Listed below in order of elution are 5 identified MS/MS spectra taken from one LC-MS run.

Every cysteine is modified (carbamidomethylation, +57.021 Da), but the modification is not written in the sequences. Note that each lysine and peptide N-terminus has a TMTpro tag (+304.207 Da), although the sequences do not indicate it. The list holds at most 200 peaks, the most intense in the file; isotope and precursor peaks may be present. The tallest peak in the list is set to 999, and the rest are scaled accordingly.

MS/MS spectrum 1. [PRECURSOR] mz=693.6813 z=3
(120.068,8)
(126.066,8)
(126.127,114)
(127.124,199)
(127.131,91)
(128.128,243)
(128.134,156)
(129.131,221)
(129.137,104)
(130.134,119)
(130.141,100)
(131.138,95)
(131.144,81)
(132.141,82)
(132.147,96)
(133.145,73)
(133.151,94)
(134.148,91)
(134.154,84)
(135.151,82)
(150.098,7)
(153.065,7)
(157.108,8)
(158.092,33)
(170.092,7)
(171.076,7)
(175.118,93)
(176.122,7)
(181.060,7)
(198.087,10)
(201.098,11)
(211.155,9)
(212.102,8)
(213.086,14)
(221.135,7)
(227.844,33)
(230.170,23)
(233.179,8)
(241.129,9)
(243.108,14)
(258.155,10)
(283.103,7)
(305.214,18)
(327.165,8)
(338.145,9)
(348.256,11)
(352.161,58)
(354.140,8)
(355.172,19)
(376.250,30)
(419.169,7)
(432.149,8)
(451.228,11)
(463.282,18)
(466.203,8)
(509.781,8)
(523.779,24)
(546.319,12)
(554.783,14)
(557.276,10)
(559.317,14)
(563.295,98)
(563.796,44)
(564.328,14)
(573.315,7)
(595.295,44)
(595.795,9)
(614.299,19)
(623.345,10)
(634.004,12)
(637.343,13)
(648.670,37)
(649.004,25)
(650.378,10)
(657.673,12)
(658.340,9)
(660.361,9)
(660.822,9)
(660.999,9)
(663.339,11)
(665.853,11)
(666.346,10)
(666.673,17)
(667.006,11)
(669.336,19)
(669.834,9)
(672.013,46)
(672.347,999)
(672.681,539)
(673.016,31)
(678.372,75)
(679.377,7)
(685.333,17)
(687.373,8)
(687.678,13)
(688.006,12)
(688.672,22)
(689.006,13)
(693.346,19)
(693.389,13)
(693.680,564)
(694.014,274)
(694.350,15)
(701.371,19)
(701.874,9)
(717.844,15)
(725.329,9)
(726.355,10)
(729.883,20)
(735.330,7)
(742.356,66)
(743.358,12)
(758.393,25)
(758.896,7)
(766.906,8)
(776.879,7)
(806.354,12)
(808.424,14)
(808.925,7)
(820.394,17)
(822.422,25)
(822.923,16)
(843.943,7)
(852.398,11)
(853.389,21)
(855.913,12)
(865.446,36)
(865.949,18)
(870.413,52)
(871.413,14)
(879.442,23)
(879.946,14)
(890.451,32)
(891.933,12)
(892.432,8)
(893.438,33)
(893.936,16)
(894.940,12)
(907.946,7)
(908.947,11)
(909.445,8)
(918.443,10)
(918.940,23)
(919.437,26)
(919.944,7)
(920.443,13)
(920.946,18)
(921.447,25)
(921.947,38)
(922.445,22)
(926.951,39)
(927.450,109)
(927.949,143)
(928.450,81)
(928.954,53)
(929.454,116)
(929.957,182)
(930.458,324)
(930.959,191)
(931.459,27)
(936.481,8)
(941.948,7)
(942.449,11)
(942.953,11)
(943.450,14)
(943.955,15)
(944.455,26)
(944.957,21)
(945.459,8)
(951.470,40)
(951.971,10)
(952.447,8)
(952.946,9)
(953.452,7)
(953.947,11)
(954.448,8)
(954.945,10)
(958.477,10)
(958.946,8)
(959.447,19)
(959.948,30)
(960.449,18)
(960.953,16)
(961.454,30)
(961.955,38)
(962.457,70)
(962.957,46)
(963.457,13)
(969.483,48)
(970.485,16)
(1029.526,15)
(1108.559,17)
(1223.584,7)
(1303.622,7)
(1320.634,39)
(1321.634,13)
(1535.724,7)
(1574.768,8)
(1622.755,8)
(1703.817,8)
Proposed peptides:
  ASTNPDRVQGAGGQNM[Oxidation]R	confident
Calculated monoisotopic mass: 2078.0248 Da
Precursor error: -1.3 ppm
Matched intensity: 66%
Bonds covered: 15 of 16
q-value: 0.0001
Residues the ladder does not order: P5-D6
Annotated peaks: y1 (175.12), y8 (806.35), y11(2+) (595.30), y16(2+) (852.40), b1 (376.25), b2 (463.28), b3 (564.33), b4 (678.37), b6 (890.45), b7(2+) (523.78), b8(2+) (573.32), b9(2+) (637.34), b10(2+) (665.85), b11(2+) (701.37), b12(2+) (729.88), b13(2+) (758.39), b14(2+) (822.42), b15(2+) (879.44), y1-H2O (157.11), y1-NH3 (158.09), y2-CH4SO (258.16), y2-NH3(2+) (153.07), y3-NH3 (419.17), y5-CH4SO (557.28), y6-CH4SO (614.30), y7-CH4SO (685.33), y8-CH4SO (742.36), y9-CH4SO (870.41), y10-CH4SO (969.48), y11-CH4SO(2+) (563.30), y16-CH4SO(2+) (820.39), b3-H2O (546.32), b4-H2O (660.36), b7-NH3 (1029.53), b16-NH3(2+) (944.46), a1 (348.26), a4 (650.38), prec-CH4SO(3+) (672.35), prec-H2O(3+) (687.68), prec(3+) (693.68), intact tag (305.21), tag reporter (126.13), tag reporter (127.12), tag reporter (127.13), tag reporter (128.13), tag reporter (128.13), tag reporter (129.13), tag reporter (129.14), tag reporter (130.13), tag reporter (130.14), tag reporter (131.14), tag reporter (131.14), tag reporter (132.14), tag reporter (132.15), tag reporter (133.15), tag reporter (133.15), tag reporter (134.15), tag reporter (134.15), tag reporter (135.15), y1+i (176.12), y11-CH4SO(2+)+i (563.80), y11(2+)+i (595.80), prec-CH4SO(3+)+i (672.68), prec-CH4SO(3+)+2i (673.02), b4+i (679.38), prec-H2O(3+)+i (688.01), prec(3+)+i (694.01), prec(3+)+2i (694.35), b11(2+)+i (701.87), y8-CH4SO+i (743.36), b13(2+)+i (758.90), b14(2+)+i (822.92), y9-CH4SO+i (871.41), b15(2+)+i (879.95), b16-NH3(2+)+i (944.96), b16-NH3(2+)+2i (945.46), y10-CH4SO+i (970.49)

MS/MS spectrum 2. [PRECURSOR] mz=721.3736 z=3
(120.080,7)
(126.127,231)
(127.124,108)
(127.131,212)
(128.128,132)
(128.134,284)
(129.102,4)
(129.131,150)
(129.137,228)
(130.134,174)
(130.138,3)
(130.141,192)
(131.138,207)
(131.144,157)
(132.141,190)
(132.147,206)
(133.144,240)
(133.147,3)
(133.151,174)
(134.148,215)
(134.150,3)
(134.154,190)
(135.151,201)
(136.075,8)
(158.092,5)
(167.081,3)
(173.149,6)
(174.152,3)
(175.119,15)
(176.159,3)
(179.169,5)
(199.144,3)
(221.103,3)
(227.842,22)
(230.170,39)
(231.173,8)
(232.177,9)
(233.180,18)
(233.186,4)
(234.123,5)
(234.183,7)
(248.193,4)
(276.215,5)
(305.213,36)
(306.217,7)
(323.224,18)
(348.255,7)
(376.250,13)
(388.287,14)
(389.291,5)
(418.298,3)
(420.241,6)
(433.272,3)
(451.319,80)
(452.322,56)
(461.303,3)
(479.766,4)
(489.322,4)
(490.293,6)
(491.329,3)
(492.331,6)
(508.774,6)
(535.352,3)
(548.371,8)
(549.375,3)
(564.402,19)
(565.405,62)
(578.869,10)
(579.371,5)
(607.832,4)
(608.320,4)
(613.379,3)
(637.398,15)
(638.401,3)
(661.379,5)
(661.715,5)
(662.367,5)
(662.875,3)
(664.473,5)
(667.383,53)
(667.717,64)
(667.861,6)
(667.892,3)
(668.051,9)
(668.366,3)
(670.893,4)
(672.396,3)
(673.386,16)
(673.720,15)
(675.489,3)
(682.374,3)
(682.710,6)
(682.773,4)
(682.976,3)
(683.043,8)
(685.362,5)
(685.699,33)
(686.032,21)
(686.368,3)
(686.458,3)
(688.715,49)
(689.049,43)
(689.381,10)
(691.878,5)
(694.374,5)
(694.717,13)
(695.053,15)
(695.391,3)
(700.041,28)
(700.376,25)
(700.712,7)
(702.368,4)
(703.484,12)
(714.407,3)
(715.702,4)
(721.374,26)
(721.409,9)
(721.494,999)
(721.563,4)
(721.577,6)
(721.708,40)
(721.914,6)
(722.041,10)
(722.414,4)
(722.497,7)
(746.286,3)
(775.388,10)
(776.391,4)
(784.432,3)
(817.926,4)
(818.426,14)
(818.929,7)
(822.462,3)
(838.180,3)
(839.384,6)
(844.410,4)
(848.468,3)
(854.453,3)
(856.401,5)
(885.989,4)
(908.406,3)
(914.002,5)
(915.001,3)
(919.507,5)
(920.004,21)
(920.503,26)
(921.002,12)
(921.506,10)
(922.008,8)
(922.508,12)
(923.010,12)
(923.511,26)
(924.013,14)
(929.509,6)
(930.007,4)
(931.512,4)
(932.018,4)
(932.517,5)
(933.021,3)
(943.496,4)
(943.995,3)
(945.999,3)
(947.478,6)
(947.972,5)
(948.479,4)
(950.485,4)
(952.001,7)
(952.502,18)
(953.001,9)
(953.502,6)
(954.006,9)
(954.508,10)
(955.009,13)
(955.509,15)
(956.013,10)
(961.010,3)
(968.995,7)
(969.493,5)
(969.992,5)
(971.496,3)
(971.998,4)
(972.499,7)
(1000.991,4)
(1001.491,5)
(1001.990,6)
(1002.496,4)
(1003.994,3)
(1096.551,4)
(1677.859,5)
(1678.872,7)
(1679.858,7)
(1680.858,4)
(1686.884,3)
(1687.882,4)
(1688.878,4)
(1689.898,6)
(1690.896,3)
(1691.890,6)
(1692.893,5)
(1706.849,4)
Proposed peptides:
  AGGM[Oxidation]SDS[Phospho]SKWK	probable
Calculated monoisotopic mass: 2161.1060 Da
Precursor error: -3.3 ppm
Matched intensity: 63%
Bonds covered: 8 of 10
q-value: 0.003
Residues the ladder does not order: M4-D6
Annotated peaks: y1 (451.32), y2 (637.40), y3(2+) (535.35), y4(2+) (578.87), y5(2+) (662.37), b1 (376.25), b2 (433.27), b3 (490.29), b6 (839.38), b10(2+) (856.40), y5-H3PO4(2+) (613.38), y6-H3PO4(2+) (670.89), y7-H3PO4(2+) (714.41), b6-CH4SO (775.39), b7-H3PO4 (908.41), a1 (348.26), prec-H3PO4(3+) (688.72), prec-CH4SO(3+) (700.04), prec-NH3(3+) (715.70), prec(3+) (721.37), intact tag (305.21), tag reporter (126.13), tag reporter (127.12), tag reporter (127.13), tag reporter (128.13), tag reporter (128.13), tag reporter (129.13), tag reporter (129.14), tag reporter (130.13), tag reporter (130.14), tag reporter (130.14), tag reporter (131.14), tag reporter (131.14), tag reporter (132.14), tag reporter (132.15), tag reporter (133.14), tag reporter (133.15), tag reporter (133.15), tag reporter (134.15), tag reporter (134.15), tag reporter (134.15), tag reporter (135.15), intact tag+i (306.22), y4(2+)+i (579.37), y2+i (638.40), prec-H3PO4(3+)+i (689.05), prec-H3PO4(3+)+2i (689.38), prec-CH4SO(3+)+i (700.38), prec-CH4SO(3+)+2i (700.71), b6-CH4SO+i (776.39)

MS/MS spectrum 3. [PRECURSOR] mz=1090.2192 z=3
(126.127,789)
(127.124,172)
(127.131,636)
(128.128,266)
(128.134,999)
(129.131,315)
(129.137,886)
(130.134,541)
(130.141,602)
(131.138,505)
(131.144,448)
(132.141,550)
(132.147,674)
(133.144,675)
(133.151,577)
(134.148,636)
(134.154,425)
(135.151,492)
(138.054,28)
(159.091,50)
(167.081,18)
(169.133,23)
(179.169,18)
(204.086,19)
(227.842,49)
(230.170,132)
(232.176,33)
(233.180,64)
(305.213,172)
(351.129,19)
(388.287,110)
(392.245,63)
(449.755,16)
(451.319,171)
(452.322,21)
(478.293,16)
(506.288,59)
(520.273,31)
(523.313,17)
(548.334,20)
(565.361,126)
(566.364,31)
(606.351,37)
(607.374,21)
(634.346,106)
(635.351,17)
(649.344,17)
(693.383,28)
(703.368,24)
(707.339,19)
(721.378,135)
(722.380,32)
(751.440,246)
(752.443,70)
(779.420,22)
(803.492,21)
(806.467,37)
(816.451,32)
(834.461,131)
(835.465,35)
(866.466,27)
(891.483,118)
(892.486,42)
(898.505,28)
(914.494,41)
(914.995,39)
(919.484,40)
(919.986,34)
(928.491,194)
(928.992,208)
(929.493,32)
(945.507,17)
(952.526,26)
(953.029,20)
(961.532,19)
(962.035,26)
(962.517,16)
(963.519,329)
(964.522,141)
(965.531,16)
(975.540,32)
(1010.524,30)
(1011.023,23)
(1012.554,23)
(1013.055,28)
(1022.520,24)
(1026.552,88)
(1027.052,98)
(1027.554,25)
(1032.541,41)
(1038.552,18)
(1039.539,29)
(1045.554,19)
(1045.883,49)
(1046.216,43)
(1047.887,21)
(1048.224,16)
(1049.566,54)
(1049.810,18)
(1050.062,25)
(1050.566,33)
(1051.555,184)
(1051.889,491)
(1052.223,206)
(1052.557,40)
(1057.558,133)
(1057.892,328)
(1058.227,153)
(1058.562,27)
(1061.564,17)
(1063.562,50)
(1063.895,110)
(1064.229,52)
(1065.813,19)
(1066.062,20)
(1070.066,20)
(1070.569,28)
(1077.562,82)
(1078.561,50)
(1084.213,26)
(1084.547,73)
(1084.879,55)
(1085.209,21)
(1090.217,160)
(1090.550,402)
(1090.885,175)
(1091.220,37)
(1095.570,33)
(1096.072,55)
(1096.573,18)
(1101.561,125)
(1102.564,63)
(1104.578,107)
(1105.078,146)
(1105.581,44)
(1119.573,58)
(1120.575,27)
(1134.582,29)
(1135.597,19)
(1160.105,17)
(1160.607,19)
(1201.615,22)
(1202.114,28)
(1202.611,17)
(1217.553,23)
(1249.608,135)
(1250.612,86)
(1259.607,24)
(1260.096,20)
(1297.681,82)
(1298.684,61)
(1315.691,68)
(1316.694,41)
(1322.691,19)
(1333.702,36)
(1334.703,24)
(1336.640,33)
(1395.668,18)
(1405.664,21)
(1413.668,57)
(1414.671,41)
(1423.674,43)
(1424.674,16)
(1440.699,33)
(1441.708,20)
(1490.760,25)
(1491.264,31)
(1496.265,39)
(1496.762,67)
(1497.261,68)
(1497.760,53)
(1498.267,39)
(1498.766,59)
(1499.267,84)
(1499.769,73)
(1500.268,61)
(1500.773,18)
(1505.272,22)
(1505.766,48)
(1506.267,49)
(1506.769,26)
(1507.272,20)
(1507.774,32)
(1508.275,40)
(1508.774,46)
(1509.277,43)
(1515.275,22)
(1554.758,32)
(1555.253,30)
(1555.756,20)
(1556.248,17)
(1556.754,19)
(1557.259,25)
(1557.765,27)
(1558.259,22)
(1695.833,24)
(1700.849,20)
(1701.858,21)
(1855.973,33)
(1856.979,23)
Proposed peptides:
  SNQSLGWGDSSKPVSS[Phospho]PDWNK	confident
Calculated monoisotopic mass: 3267.6383 Da
Precursor error: -0.8 ppm
Matched intensity: 79%
Bonds covered: 19 of 20
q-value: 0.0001
Residues the ladder does not order: P13-V14
Annotated peaks: y1 (451.32), y2 (565.36), y3 (751.44), y4 (866.47), y5 (963.52), y7 (1217.55), y9 (1413.67), y9(2+) (707.34), y12(2+) (1010.52), b1 (392.25), b2 (506.29), b3 (634.35), b4 (721.38), b5 (834.46), b6 (891.48), b7 (1077.56), b8 (1134.58), b9 (1249.61), b10 (1336.64), b11 (1423.67), b12 (1855.97), b12(2+) (928.49), b14(2+) (1026.55), b15(2+) (1070.07), b18(2+) (1259.61), y2-NH3 (548.33), y5-H2O (945.51), y6-H3PO4 (1032.54), y7-H3PO4 (1119.57), y9-H3PO4 (1315.69), y9-H2O (1395.67), y12-H3PO4(2+) (961.53), b4-H2O (703.37), b5-H2O (816.45), b11-H2O (1405.66), b12-H2O(2+) (919.48), b16-H3PO4(2+) (1104.58), a2 (478.29), a3 (606.35), a4 (693.38), a5 (806.47), a7 (1049.57), prec-H3PO4(3+) (1057.56), prec-H2O(3+) (1084.21), prec-NH3(3+) (1084.55), prec(3+) (1090.22), internal SSK (607.37), immonium W (159.09), intact tag (305.21), tag reporter (126.13), tag reporter (127.12), tag reporter (127.13), tag reporter (128.13), tag reporter (128.13), tag reporter (129.13), tag reporter (129.14), tag reporter (130.13), tag reporter (130.14), tag reporter (131.14), tag reporter (131.14), tag reporter (132.14), tag reporter (132.15), tag reporter (133.14), tag reporter (133.15), tag reporter (134.15), tag reporter (134.15), tag reporter (135.15), y1+i (452.32), y2+i (566.36), b3+i (635.35), b4+i (722.38), y3+i (752.44), b5+i (835.47), b6+i (892.49), b12-H2O(2+)+i (919.99), b12(2+)+i (928.99), b12(2+)+2i (929.49), y12-H3PO4(2+)+i (962.04), y5+i (964.52), y5+2i (965.53), y12(2+)+i (1011.02), b14(2+)+i (1027.05), b14(2+)+2i (1027.55), a7+i (1050.57), prec-H3PO4(3+)+i (1057.89), prec-H3PO4(3+)+2i (1058.23), prec-H3PO4(3+)+3i (1058.56), b15(2+)+i (1070.57), b7+i (1078.56), prec-NH3(3+)+i (1084.88), prec-NH3(3+)+2i (1085.21), prec(3+)+i (1090.55), prec(3+)+2i (1090.89), prec(3+)+3i (1091.22), b16-H3PO4(2+)+i (1105.08), b16-H3PO4(2+)+2i (1105.58), y7-H3PO4+i (1120.58), b9+i (1250.61), y9-H3PO4+i (1316.69), y9+i (1414.67), b11+i (1424.67), b12+i (1856.98)

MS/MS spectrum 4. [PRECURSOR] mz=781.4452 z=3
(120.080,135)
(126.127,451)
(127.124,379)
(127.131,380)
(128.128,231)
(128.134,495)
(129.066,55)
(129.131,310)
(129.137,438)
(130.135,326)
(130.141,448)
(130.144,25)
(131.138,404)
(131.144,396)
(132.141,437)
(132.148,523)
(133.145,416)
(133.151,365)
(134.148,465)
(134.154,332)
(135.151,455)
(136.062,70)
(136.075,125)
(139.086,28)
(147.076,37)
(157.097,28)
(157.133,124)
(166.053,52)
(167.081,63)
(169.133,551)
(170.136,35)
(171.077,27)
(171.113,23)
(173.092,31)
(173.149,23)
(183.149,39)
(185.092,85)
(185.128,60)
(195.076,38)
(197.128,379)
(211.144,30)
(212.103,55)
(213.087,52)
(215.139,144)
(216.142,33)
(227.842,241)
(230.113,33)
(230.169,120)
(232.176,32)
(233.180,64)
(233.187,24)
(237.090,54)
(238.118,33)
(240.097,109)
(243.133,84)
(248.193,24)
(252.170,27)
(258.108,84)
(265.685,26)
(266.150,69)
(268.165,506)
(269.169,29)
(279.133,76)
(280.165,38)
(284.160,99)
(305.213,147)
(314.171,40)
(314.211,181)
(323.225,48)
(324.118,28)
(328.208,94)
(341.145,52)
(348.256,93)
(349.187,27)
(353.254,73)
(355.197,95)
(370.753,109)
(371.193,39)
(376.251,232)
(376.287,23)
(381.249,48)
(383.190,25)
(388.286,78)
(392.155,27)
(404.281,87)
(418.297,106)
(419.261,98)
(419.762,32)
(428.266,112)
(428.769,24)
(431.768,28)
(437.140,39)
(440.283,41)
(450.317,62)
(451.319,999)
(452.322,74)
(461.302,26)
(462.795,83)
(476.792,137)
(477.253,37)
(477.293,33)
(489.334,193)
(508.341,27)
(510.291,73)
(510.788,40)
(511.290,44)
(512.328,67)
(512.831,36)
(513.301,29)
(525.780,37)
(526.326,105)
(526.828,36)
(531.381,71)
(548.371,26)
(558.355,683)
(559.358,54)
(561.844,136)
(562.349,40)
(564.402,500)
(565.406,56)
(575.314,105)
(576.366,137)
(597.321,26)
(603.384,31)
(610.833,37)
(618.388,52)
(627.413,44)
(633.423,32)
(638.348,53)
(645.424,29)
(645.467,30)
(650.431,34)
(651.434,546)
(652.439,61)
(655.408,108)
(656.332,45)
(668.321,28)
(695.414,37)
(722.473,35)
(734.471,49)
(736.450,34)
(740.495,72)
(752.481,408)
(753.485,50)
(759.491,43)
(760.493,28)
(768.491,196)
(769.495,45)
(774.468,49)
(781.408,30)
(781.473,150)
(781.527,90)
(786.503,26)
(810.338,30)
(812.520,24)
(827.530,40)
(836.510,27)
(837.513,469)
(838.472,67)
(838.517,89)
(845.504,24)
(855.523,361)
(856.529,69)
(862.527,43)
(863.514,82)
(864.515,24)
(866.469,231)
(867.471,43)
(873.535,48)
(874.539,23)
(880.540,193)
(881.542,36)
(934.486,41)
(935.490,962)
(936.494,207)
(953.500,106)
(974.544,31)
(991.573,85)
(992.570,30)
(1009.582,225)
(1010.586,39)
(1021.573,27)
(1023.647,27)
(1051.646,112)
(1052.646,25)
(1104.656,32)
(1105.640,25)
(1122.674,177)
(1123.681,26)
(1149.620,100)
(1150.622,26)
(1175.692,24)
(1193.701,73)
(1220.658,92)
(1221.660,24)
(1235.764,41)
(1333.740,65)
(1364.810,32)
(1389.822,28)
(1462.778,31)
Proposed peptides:
  ALS[Phospho]PLSPVAIEQTSLK	confident
Calculated monoisotopic mass: 2341.3155 Da
Precursor error: -0.7 ppm
Matched intensity: 76%
Bonds covered: 13 of 15
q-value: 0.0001
Residues the ladder does not order: P4-L5, P7-V8
Annotated peaks: y1 (451.32), y2 (564.40), y3 (651.43), y4 (752.48), y5 (880.54), y6 (1009.58), y7 (1122.67), y8 (1193.70), y10 (1389.82), y10(2+) (695.41), b1 (376.25), b2 (489.33), b3 (656.33), b5 (866.47), b6 (953.50), b8 (1149.62), b9 (1220.66), b10 (1333.74), b11 (1462.78), y3-H2O (633.42), y4-H2O (734.47), y5-H2O (862.53), y5-NH3 (863.51), y5-H2O(2+) (431.77), y6-H2O (991.57), y7-H2O (1104.66), y7-NH3 (1105.64), y8-H2O (1175.69), b3-H3PO4 (558.36), b4-H3PO4 (655.41), b5-H3PO4 (768.49), b6-H3PO4 (855.52), b6-H2O (935.49), b8-H3PO4 (1051.65), b10-H3PO4 (1235.76), b11-H3PO4 (1364.81), a1 (348.26), a5 (838.47), internal SP-CO (157.10), internal AI-CO (157.13), internal SP-H2O (167.08), internal PV-CO (169.13), internal VA (171.11), internal PL-CO (183.15), internal SP (185.09), internal AI (185.13), internal PV (197.13), internal PL (211.14), internal QT-H2O (212.10), internal IE-CO (215.14), internal QT (230.11), internal EQ-H2O (240.10), internal IE (243.13), internal EQ (258.11), internal SPV-H2O (266.15), internal PVA (268.17), internal SPV (284.16), internal AIE (314.17), internal SPVA (355.20), internal IEQ (371.19), internal PVAI (381.25), internal PVAIE (510.29), internal PVAIEQ (638.35), intact tag (305.21), tag reporter (126.13), tag reporter (127.12), tag reporter (127.13), tag reporter (128.13), tag reporter (128.13), tag reporter (129.13), tag reporter (129.14), tag reporter (130.14), tag reporter (130.14), tag reporter (130.14), tag reporter (131.14), tag reporter (131.14), tag reporter (132.14), tag reporter (132.15), tag reporter (133.15), tag reporter (133.15), tag reporter (134.15), tag reporter (134.15), tag reporter (135.15), internal PV-CO+i (170.14), internal IE-CO+i (216.14), internal PVA+i (269.17), y1+i (452.32), internal PVAIE+i (511.29), b3-H3PO4+i (559.36), y2+i (565.41), y3+i (652.44), y4+i (753.49), b5-H3PO4+i (769.50), b6-H3PO4+i (856.53), y5-NH3+i (864.52), b5+i (867.47), y5+i (881.54), b6-H2O+i (936.49), y6-H2O+i (992.57), y6+i (1010.59), b8-H3PO4+i (1052.65), y7+i (1123.68), b8+i (1150.62), b9+i (1221.66)

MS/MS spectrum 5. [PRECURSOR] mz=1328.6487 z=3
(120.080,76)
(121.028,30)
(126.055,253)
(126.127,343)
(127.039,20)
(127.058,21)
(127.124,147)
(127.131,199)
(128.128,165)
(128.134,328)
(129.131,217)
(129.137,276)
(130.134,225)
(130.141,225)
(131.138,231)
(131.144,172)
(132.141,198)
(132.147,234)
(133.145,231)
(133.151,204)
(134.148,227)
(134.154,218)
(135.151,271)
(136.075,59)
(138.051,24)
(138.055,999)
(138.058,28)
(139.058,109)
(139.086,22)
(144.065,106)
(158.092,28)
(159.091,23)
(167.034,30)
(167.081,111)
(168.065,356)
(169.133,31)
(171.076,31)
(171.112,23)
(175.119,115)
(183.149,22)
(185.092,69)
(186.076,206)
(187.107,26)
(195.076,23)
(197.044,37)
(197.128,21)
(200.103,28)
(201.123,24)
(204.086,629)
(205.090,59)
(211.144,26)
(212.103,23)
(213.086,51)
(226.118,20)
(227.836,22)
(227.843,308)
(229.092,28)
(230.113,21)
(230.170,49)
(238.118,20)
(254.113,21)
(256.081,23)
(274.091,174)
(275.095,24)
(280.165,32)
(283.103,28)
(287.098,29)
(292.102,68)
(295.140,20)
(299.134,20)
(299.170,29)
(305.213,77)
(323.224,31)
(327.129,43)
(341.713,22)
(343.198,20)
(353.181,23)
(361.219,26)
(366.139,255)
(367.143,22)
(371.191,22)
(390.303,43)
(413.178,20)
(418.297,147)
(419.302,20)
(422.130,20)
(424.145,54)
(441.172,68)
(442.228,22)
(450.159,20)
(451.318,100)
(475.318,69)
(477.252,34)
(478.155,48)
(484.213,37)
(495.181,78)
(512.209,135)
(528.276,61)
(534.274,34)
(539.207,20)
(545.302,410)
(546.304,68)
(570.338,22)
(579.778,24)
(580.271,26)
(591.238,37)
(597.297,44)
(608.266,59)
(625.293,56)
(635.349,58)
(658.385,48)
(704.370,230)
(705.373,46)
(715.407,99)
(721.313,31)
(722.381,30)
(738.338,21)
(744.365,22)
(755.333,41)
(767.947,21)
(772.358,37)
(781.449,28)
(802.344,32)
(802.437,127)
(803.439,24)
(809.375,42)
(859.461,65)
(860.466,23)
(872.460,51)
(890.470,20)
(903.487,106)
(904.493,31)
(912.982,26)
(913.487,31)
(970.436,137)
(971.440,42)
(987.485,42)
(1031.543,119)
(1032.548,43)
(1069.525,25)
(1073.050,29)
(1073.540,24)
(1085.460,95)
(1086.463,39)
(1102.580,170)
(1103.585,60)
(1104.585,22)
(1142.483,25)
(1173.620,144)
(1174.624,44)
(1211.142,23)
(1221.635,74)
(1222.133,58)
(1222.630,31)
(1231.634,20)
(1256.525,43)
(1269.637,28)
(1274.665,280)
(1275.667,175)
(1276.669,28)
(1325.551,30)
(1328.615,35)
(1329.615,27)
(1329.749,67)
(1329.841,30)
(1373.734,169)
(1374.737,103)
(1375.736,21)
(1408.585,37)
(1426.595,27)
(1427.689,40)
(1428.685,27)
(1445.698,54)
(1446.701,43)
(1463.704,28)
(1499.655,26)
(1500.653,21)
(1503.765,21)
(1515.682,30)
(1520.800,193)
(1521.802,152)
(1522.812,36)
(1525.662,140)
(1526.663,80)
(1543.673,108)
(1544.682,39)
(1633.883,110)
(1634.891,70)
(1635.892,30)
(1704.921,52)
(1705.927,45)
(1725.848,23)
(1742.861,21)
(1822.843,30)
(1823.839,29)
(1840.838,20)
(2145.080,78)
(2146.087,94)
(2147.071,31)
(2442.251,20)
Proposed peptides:
  LGCS[Phospho]PANGNSTVPSLPDNNALFVTAAQTSGLPSSVR	confident
Calculated monoisotopic mass: 3982.9421 Da
Precursor error: -4.5 ppm
Matched intensity: 58%
Bonds covered: 22 of 35
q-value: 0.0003
Residues the ladder does not order: P5-A6, N7-V12, P13-L15, P16-N19, P32-S33, S34-V35
Annotated peaks: y1 (175.12), y3 (361.22), y5 (545.30), y6 (658.39), y7 (715.41), y8 (802.44), y9 (903.49), y10 (1031.54), y11 (1102.58), y12 (1173.62), y13 (1274.67), y14 (1373.73), y15 (1520.80), y16 (1633.88), y17 (1704.92), y21 (2145.08), y21(2+) (1073.05), y24 (2442.25), y24(2+) (1221.64), b1 (418.30), b2 (475.32), b3 (635.35), b4 (802.34), b6 (970.44), y1-NH3 (158.09), y5-NH3 (528.28), y15-NH3 (1503.77), b4-H3PO4 (704.37), b6-H3PO4 (872.46), b10-NH3 (1325.55), b11-NH3 (1426.60), b12-NH3 (1525.66), b15-NH3 (1822.84), a1 (390.30), internal NAL (299.17), internal PDN (327.13), internal VTAA (343.20), internal PSSV (371.19), internal PDNN (441.17), internal PDNNA (512.21), internal PDNNAL (625.29), immonium F (120.08), intact tag (305.21), tag reporter (126.13), tag reporter (127.12), tag reporter (127.13), tag reporter (128.13), tag reporter (128.13), tag reporter (129.13), tag reporter (129.14), tag reporter (130.13), tag reporter (130.14), tag reporter (131.14), tag reporter (131.14), tag reporter (132.14), tag reporter (132.15), tag reporter (133.15), tag reporter (133.15), tag reporter (134.15), tag reporter (134.15), tag reporter (135.15), b1+i (419.30), y5+i (546.30), b4-H3PO4+i (705.37), y8+i (803.44), y9+i (904.49), b6+i (971.44), y10+i (1032.55), y11+i (1103.59), y11+2i (1104.59), y12+i (1174.62), y24(2+)+i (1222.13), y24(2+)+2i (1222.63), y13+i (1275.67), y13+2i (1276.67), y14+i (1374.74), y14+2i (1375.74), y15+i (1521.80), y15+2i (1522.81), b12-NH3+i (1526.66), y16+i (1634.89), y16+2i (1635.89), y17+i (1705.93), b15-NH3+i (1823.84), y21+i (2146.09)

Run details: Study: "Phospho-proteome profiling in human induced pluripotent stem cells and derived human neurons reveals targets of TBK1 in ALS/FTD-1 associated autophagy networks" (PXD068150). This one is from Homo sapiens. Cell pellets lysed in guanidine HCl, reduced, alkylated, LysC/trypsin digested, TMTpro 18-plex labelled and pooled; TiO2 phosphopeptide enrichment with flow-through kept; high-pH reversed-phase fractionation; Orbitrap LC-MS/MS with HCD MS2. Sample conditions: method: TMTpro 18-plex, Orbitrap HCD MS2. Digestion protease: trypsin. Tandem mass spectra were obtained by HCD.